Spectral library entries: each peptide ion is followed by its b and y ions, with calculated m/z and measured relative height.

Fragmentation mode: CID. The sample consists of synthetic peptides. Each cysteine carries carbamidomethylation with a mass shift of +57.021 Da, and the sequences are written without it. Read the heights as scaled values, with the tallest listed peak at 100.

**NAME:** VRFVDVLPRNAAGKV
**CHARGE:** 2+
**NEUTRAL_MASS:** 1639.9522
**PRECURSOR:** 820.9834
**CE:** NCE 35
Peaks
pk 256.177 2.0 b2
pk 403.245 2.0 b3
pk 502.314 6.0 b4
pk 541.827 3.0 b9++
pk 559.320 3.0 y6
pk 598.849 3.0 b10++
pk 617.341 92.0 b5
pk 619.864 2.0 y12++
pk 634.367 2.0 b11++
pk 669.886 4.0 b12++
pk 693.399 2.0 y13++
pk 698.396 7.0 b13++
pk 715.421 2.0 y7
pk 716.409 7.0 b6
pk 762.444 91.0 b14++
pk 771.449 29.0 y14++
pk 812.474 34.0 y8
pk 829.493 8.0 b7
pk 925.558 11.0 y9
pk 926.546 5.0 b8
pk 1024.626 100.0 y10
pk 1082.647 2.0 b9
pk 1139.653 8.0 y11
pk 1238.722 4.0 y12
pk 1385.790 8.0 y13

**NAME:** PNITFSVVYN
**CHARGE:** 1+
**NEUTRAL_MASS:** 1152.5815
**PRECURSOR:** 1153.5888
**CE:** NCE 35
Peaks
pk 395.193 4.0 y3
pk 426.235 9.0 b4
pk 573.303 27.0 b5
pk 581.293 8.0 y5
pk 660.335 20.0 b6
pk 728.361 7.0 y6
pk 759.404 38.0 b7
pk 829.409 6.0 y7
pk 858.472 100.0 b8
pk 1021.535 99.0 b9

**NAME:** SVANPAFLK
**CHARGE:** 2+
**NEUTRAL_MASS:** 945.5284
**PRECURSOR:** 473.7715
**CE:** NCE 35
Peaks
pk 147.113 2.0 y1
pk 187.108 24.0 b2
pk 258.145 6.0 b3
pk 260.197 3.0 y2
pk 288.181 1.0 y5++
pk 372.188 9.0 b4
pk 380.721 6.0 y7++
pk 407.265 3.0 y3
pk 430.255 3.0 y8++
pk 540.278 2.0 b6
pk 575.355 22.0 y5
pk 687.346 2.0 b7
pk 689.398 15.0 y6
pk 760.435 100.0 y7
pk 800.430 2.0 b8

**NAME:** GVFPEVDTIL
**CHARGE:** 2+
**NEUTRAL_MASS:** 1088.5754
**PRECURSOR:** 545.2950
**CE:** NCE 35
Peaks
pk 245.186 9.1 y2
pk 304.166 12.7 b3
pk 346.234 1.8 y3
pk 401.218 3.6 b4
pk 461.261 70.9 y4
pk 530.261 25.5 b5
pk 560.329 14.6 y5
pk 629.329 100.0 b6
pk 744.356 7.3 b7
pk 786.424 36.4 y7
pk 845.404 18.2 b8
pk 933.493 3.6 y8
pk 958.488 49.1 b9

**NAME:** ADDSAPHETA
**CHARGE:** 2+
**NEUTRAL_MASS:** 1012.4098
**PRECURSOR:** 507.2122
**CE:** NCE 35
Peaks
pk 187.071 13.0 b2
pk 191.103 1.0 y2
pk 302.098 14.0 b3
pk 347.643 1.0 b7++
pk 389.130 20.0 b4
pk 412.164 4.0 b8++
pk 414.180 11.0 y8++
pk 457.204 6.0 y4
pk 460.167 44.0 b5
pk 462.688 56.0 b9++
pk 471.694 10.0 y9++
pk 554.257 100.0 y5
pk 557.220 1.0 b6
pk 625.294 30.0 y6
pk 694.279 4.0 b7
pk 712.326 23.0 y7
pk 823.322 5.0 b8
pk 827.353 40.0 y8
pk 924.369 4.0 b9
pk 942.380 2.0 y9

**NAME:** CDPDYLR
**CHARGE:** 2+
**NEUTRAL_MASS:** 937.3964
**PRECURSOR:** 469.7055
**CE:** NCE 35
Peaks
pk 175.119 1.0 y1
pk 276.065 38.0 b2
pk 288.203 3.0 y2
pk 332.177 13.0 y5++
pk 451.266 6.0 y3
pk 488.145 1.0 b4
pk 566.293 3.0 y4
pk 651.208 2.0 b5
pk 663.346 100.0 y5
pk 764.292 1.0 b6
pk 778.373 1.0 y6

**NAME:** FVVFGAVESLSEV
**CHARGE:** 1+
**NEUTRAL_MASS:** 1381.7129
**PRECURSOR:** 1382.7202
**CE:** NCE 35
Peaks
pk 621.340 11.5 b6
pk 663.320 3.4 y6
pk 720.408 18.4 b7
pk 762.388 8.0 y7
pk 833.425 4.6 y8
pk 849.451 46.0 b8
pk 890.447 8.0 y9
pk 936.483 41.4 b9
pk 1037.515 25.3 y10
pk 1049.567 100.0 b10
pk 1136.583 59.8 y11
pk 1235.652 2.3 y12
pk 1265.641 78.2 b12

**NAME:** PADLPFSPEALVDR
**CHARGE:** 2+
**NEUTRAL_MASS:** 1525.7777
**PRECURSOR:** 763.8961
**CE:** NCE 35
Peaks
pk 284.124 20.0 b3
pk 389.214 2.0 y3
pk 397.208 19.0 b4
pk 494.261 2.0 b5
pk 502.298 2.0 y4
pk 565.796 5.0 y10++
pk 573.336 3.0 y5
pk 622.338 4.0 y11++
pk 641.329 3.0 b6
pk 728.361 4.0 b7
pk 799.431 16.0 y7
pk 886.463 10.0 y8
pk 1033.531 6.0 y9
pk 1130.584 100.0 y10
pk 1138.578 2.0 b11
pk 1237.646 2.0 b12
pk 1243.668 3.0 y11
pk 1352.673 2.0 b13
pk 1358.695 4.0 y12

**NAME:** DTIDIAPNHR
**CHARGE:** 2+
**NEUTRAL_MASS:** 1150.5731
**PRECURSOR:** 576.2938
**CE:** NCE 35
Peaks
pk 175.119 3.0 y1
pk 217.082 10.0 b2
pk 297.659 4.0 y5++
pk 312.178 20.0 y2
pk 330.166 5.0 b3
pk 354.201 6.0 y6++
pk 411.714 15.0 y7++
pk 426.221 3.0 y3
pk 445.193 43.0 b4
pk 468.257 28.0 y8++
pk 518.780 20.0 y9++
pk 523.274 100.0 y4
pk 558.277 41.0 b5
pk 594.311 94.0 y5
pk 629.314 14.0 b6
pk 707.395 34.0 y6
pk 822.422 38.0 y7
pk 935.506 4.0 y8
pk 977.469 5.0 b9

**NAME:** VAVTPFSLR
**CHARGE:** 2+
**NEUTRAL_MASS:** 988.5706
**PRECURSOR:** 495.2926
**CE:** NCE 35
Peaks
pk 171.113 21.0 b2
pk 175.119 5.0 y1
pk 270.181 17.0 b3
pk 288.203 4.0 y2
pk 310.182 24.0 y5++
pk 360.706 11.0 y6++
pk 371.229 50.0 b4
pk 375.235 5.0 y3
pk 410.240 19.0 y7++
pk 445.758 5.0 y8++
pk 468.282 6.0 b5
pk 522.303 3.0 y4
pk 615.350 3.0 b6
pk 619.356 100.0 y5
pk 702.382 7.0 b7
pk 720.404 61.0 y6
pk 815.466 3.0 b8
pk 819.472 50.0 y7
pk 890.509 4.0 y8